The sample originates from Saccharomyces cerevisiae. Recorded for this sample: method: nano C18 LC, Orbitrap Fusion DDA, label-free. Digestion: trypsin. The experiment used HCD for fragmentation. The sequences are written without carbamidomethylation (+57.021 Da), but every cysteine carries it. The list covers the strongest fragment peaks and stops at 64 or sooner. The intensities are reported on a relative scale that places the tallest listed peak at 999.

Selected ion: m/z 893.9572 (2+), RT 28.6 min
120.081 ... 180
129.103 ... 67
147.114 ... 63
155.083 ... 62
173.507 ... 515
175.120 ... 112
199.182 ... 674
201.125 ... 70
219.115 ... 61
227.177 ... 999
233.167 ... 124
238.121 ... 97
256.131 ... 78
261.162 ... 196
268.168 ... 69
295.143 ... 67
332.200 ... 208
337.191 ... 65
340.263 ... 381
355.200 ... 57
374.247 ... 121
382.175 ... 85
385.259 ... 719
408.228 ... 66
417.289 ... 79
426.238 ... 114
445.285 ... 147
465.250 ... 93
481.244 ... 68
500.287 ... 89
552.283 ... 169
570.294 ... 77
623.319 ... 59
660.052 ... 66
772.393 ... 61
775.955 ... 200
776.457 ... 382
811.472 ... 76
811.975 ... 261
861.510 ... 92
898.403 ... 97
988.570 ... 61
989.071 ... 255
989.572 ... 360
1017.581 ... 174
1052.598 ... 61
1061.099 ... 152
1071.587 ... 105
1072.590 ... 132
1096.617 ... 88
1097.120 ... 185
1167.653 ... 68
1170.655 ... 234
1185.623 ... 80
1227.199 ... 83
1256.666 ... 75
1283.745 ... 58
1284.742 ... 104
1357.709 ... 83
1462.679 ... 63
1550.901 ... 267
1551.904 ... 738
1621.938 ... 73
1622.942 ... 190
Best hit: unidentified